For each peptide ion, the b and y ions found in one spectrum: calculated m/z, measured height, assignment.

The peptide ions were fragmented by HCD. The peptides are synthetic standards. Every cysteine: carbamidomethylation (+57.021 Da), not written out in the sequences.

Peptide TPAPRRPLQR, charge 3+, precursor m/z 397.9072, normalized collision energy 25
175.1190=0.48 y1+
199.1077=0.24 b2+
257.1608=0.16 y4++
270.1448=0.10 b3+
335.2114=0.11 y5++
340.2036=0.88 b6++
461.7883=0.34 y7++
497.3069=0.42 y8++
509.3012=0.24 b9++
513.3143=1.00 y4+
545.8333=0.40 y9++

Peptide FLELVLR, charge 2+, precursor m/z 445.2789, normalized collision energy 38
175.1190=0.36 y1+
261.1598=0.18 b2+
288.2030=0.11 y2+
387.2714=0.16 y3+
390.2024=0.03 b3+
500.3555=0.43 y4+
629.3981=1.00 y5+
742.4822=0.28 y6+

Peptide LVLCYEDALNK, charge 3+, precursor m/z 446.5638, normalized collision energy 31
147.1128=0.44 y1+
213.1598=1.00 b2+
261.1557=0.41 y2+
374.2398=0.30 y3+
612.8001=0.11 y10++

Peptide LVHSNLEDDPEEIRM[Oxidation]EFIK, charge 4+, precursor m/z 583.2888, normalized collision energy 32
147.1128=0.16 y1+
213.1598=0.02 b2+
260.1969=0.07 y2+
276.1505=0.03 b5++
332.6925=0.04 b6++
350.2187=0.11 b3+
397.2138=0.05 b7++
407.2653=0.04 y3+
436.5603=0.21 y10+++
454.7273=0.03 b8++
474.9026=0.01 y11+++
476.7679=0.04 y7++
512.2407=0.01 b9++
541.2892=0.05 y8++
551.2936=0.31 b5+
605.8105=0.09 y9++
654.3369=1.00 y10++
664.3777=0.37 b6+
683.3433=0.01 y5+
706.6651=0.01 y17+++
711.8503=0.16 y11++
769.3638=0.45 y12++
833.8851=0.11 y13++
890.4271=0.01 y14++
908.4472=0.03 b8+
952.5284=0.02 y7+
990.9646=0.01 y16++
1023.4742=0.03 b9+
1081.5710=0.02 y8+
1210.6136=0.01 y9+

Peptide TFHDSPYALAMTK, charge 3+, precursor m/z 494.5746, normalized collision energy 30
147.1128=0.33 y1+
248.1605=0.57 y2+
249.1234=0.04 b2+
282.1647=0.06 y5++
294.6243=0.04 b5++
343.1506=0.41 b6++
379.2010=0.46 y3+
386.1823=0.08 b3+
424.6823=0.07 b7++
450.2381=0.99 y4+
460.2009=0.12 b8++
501.2092=0.15 b4+
563.3221=0.83 y5+
588.2413=0.66 b5+
634.3593=1.00 y6+
685.2940=0.24 b6+
797.4226=0.19 y7+
848.3574=0.40 b7+
919.3945=0.34 b8+

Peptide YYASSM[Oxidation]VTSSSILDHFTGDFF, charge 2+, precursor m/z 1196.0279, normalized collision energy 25
313.1547=0.20 y2+
327.1339=0.72 b2+
398.1711=0.43 b3+
485.2031=0.18 y4+
586.2507=0.25 y5+
719.2705=0.22 b6+
818.3389=0.35 b7+
870.3781=0.14 y7+
953.9300=0.14 y17++
985.4050=0.33 y8+
997.4460=0.18 y18++
1006.4186=0.13 b9+
1032.9646=0.22 y19++
1039.9542=0.37 b19++
1098.4891=0.47 y9+
1113.4884=0.20 b20++
1211.5731=0.21 y10+
1298.6052=0.36 y11+
1385.6372=0.43 y12+
1472.6692=0.67 y13+
1573.7169=1.00 y14+
1672.7853=0.40 y15+
1819.8207=0.22 y16+
1906.8528=0.23 y17+
1993.8848=0.14 y18+

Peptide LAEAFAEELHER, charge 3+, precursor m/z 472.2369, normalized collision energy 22
175.1190=0.01 y1+
185.1284=0.31 b2+
221.1139=0.01 y3++
277.6559=0.01 y4++
304.1616=0.02 y2+
314.1711=0.05 b3+
342.1772=0.01 y5++
385.2082=0.03 b4+
406.6985=0.03 y6++
441.2205=0.05 y3+
442.2170=0.11 y7++
515.7513=0.26 y8++
532.2766=0.01 b5+
551.2698=0.33 y9++
554.3045=0.03 y4+
603.3137=0.01 b6+
615.7911=1.00 y10++
620.7958=0.01 b11++
651.3097=0.62 y11++
683.3471=0.05 y5+
732.3563=0.01 b7+
812.3897=0.05 y6+
861.3989=0.01 b8+
883.4268=0.06 y7+
1030.4952=0.02 y8+
1101.5323=0.01 y9+

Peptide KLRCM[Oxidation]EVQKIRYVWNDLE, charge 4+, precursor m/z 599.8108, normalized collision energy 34
148.0604=1.00 y1+
242.1863=0.03 b2+
261.1445=0.18 y2+
398.2874=0.01 b3+
417.7017=0.05 b6++
467.2359=0.11 b7++
486.9392=0.02 b11+++
531.2651=0.09 b8++
541.2937=0.04 b12+++
574.3165=0.15 b13+++
595.3126=0.06 b9++
636.3430=0.11 b14+++
674.3572=0.10 b15+++
712.6996=0.50 b16+++
729.9052=0.02 b11++
811.4369=0.04 b12++
834.3961=0.05 b6+
860.9711=0.09 b13++
1068.5457=0.10 b16++

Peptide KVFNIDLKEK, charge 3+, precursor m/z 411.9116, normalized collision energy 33
147.1128=0.21 y1+
228.1707=0.12 b2+
259.1708=0.51 y4++
276.1554=0.63 y2+
316.6843=0.06 y5++
373.2263=0.04 y6++
375.2391=0.17 b3+
404.2504=0.91 y3+
430.2478=0.05 y7++
489.2820=0.31 b4+
503.7820=0.11 y8++
517.3344=0.79 y4+
553.3162=0.04 y9++
602.3661=0.10 b5+
632.3614=1.00 y5+
717.3930=0.18 b6+
745.4454=0.34 y6+
830.4771=0.02 b7+
859.4883=0.38 y7+
1006.5568=0.10 y8+

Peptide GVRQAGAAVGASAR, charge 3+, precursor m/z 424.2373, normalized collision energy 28
157.0972=0.04 b2+
175.1190=0.09 y1+
280.6612=0.05 y6++
320.6799=0.04 b7++
333.1881=0.10 y3+
356.1985=0.10 b8++
404.2252=0.15 y4+
461.2467=1.00 y5+
560.3151=0.19 y6+
569.3154=0.08 b6+
631.3522=0.09 y7+
640.3525=0.24 b7+
711.3896=0.56 b8+

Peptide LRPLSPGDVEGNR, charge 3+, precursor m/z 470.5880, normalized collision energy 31
175.1190=0.09 y1+
270.1924=0.16 b2+
284.1843=0.06 b5++
287.6508=0.04 y5++
289.1619=0.02 y2+
332.7107=0.02 b6++
346.1833=0.57 y3+
361.2214=0.02 b7++
367.2452=0.01 b3+
418.7349=0.06 b8++
422.2014=0.38 y8++
468.2691=0.02 b9++
475.2259=1.00 y4+
480.3293=0.18 b4+
567.3613=0.78 b5+
574.2944=0.34 y5+
648.8364=0.01 y12++
689.3213=0.22 y6+
721.4355=0.10 b7+
746.3428=0.43 y7+
836.4625=0.76 b8+
843.3955=0.12 y8+
930.4276=0.01 y9+
935.5309=0.06 b9+